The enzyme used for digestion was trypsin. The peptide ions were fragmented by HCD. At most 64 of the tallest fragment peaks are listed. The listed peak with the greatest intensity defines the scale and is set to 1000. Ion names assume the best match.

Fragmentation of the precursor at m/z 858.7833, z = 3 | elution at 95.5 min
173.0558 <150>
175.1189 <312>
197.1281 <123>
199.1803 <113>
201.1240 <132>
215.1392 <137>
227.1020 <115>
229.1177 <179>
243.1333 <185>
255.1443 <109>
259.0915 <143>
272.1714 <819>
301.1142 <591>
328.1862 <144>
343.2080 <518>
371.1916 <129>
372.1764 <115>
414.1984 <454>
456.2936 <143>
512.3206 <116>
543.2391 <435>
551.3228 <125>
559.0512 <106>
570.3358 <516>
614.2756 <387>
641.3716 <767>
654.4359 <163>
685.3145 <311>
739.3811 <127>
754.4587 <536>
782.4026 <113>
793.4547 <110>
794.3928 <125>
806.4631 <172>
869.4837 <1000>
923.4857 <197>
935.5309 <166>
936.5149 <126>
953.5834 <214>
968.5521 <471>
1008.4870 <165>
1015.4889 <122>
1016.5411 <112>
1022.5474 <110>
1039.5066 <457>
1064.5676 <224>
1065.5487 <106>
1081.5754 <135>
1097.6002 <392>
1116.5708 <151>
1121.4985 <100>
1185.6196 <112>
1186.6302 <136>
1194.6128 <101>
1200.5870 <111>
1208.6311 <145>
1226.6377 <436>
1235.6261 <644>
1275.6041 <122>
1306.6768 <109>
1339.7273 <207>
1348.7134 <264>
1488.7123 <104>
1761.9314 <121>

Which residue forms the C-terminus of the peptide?
R, that is, arginine.

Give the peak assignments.
175.1189 -> y1 +R, 272.1714 -> y2 +P, 343.2080 -> y3 +A, 456.2936 -> y4 +L, 570.3358 -> y5 +N, 641.3716 -> y6 +A, 754.4587 -> y7 +L, 869.4837 -> y8 +D, 968.5521 -> y9 +V, 1097.6002 -> y10 +E, 1226.6377 -> y11 +E, 1339.7273 -> y12 +I, 1761.9314 -> y16, 173.0558 -> b1 +[Carbamyl]-E, 301.1142 -> b2 +Q, 414.1984 -> b3 +L, 543.2391 -> b4 +E, 614.2756 -> b5 +A, 685.3145 -> b6 +A, 1039.5066 -> b9 +KPE, 1235.6261 -> b11 +PV, 1348.7134 -> b12 +I, 739.3811 -> b13 2+ +E, 1116.5708 -> b20 2+, 255.1443 -> y2-NH3, 1208.6311 -> y11-H2O, 936.5149 -> y17-H2O 2+, 197.1281 -> int(PV), 201.1240 -> int(EV-CO), 215.1392 -> int(LE-CO), 227.1020 -> int(PE), 229.1177 -> int(EV), 243.1333 -> int(LE), 259.0915 -> int(EE), 328.1862 -> int(VDL), 371.1916 -> int(QLE), 372.1764 -> int(IEE)

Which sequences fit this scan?
[Carbamyl]-EQLEAAKPEPVIEEVDLANLAPR
Estimated probability: 99%

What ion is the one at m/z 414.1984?
Assignment for m/z 414.1984: b3, i.e. the first 3 residues (EQL), charge 1+.

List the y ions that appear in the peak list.
y1, y2, y3, y4, y5, y6, y7, y8, y9, y10, y11, y12 and y16.